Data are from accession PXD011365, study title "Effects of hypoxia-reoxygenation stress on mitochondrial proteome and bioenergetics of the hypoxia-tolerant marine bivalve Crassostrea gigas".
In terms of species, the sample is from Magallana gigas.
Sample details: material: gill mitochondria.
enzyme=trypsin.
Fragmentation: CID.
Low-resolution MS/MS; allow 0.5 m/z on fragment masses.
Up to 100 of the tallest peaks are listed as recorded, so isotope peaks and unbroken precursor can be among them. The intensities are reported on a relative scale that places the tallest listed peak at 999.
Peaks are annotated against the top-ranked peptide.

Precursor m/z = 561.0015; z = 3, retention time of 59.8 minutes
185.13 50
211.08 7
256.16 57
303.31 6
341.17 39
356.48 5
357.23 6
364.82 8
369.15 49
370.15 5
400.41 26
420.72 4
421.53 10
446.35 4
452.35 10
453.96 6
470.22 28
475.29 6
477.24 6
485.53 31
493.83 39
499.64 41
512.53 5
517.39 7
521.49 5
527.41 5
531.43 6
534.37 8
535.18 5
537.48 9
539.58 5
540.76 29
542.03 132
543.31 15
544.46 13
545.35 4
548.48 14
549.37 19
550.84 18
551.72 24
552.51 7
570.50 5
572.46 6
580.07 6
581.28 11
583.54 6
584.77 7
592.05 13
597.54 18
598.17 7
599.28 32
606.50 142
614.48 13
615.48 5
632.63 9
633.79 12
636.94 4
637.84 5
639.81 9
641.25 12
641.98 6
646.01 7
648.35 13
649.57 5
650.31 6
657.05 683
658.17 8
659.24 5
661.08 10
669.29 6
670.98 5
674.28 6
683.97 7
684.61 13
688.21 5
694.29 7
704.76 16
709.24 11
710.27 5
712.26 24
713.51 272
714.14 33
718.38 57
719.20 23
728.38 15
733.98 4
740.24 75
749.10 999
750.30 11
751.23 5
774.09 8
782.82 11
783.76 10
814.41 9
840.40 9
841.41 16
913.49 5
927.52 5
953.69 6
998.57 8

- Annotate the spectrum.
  {"400.41": "y4", "485.53": "y9(2+)", "542.03": "y10(2+)", "606.50": "y11(2+)", "657.05": "y12(2+)", "713.51": "y13(2+)", "749.10": "y14(2+)", "185.13": "b2", "256.16": "b3", "369.15": "b4", "470.22": "b5", "599.28": "b6", "712.26": "b7", "341.17": "a4", "370.15": "b4 iso1"}

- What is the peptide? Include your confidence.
  ALAITEIKLNDVPVGK (99%)

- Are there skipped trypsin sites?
  Missed after K8; count 1.

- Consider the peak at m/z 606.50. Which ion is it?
  The peak at m/z 606.50 is the ion y11(2+), which here means the last 11 residues (EIKLNDVPVGK), charge 2+.